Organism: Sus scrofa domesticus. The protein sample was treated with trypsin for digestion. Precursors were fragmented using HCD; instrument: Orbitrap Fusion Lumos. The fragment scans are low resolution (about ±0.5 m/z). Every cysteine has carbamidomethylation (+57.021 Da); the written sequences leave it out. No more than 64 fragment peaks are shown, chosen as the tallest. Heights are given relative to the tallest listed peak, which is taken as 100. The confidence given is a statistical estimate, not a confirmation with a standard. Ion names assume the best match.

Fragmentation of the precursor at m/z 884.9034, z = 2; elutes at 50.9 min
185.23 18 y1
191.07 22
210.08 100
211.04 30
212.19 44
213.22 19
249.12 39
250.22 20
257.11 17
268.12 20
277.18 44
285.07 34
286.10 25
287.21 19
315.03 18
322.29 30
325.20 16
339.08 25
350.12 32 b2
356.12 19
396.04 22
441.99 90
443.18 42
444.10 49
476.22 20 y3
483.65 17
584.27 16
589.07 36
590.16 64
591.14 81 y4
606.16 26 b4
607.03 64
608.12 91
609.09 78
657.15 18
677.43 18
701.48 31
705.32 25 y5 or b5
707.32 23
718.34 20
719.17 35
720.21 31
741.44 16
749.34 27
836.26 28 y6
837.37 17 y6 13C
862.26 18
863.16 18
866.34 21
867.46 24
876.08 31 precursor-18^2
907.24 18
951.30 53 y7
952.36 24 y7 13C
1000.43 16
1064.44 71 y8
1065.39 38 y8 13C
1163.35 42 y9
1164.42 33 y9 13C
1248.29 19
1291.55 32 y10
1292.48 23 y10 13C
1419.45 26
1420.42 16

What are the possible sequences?
YWQQVIDMNDYQR(+10), 99%

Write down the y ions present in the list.
y1, y3, y4, y6, y7, y8, y9 and y10.

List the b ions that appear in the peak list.
b2 and b4.

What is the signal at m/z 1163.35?
That peak, m/z 1163.35, is y9: the last 9 residues (VIDMNDYQR), charge 1+.